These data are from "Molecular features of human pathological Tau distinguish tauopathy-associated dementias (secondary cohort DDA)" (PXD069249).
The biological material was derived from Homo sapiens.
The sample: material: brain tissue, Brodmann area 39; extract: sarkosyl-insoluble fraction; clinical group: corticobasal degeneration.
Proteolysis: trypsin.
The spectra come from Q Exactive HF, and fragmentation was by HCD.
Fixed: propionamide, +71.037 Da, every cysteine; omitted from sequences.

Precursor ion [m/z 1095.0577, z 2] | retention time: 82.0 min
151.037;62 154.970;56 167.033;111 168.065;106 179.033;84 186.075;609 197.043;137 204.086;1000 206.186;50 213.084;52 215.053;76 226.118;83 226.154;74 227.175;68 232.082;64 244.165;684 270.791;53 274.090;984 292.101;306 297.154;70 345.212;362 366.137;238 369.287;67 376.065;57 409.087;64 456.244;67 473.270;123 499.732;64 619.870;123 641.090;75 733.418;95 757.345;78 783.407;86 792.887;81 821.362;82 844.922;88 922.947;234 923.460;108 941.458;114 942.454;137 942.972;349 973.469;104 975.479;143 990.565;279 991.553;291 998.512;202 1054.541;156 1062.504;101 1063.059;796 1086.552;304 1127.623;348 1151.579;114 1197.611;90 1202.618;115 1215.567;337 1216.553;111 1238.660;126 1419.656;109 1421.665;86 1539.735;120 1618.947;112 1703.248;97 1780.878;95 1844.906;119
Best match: LKGEMM[+15.9949]DLQHGSLFLQTPK
Confidence in the match: tentative, 55%
Next best: LKGEM[+15.9949]MDLQHGSLFLQTPK (doubtful, 35%)
Source protein: L-lactate dehydrogenase B chain (LDHB, P07195)
Explained peaks, taking the likeliest candidate: 244.165 -> y2 | 345.212 -> y3 | 473.270 -> y4 | 733.418 -> y6 | 990.565 -> y9 | 1127.623 -> y10 | 821.362 -> b7 | 1062.504 -> b9 | 1844.906 -> b16 | 922.947 -> b16++ | 973.469 -> b17++ | 226.154 -> y2-H2O | 456.244 -> y4-NH3 | 1238.660 -> y11-NH3 | 1063.059 -> precursor-CH4SO++ | 1086.552 -> precursor-NH3++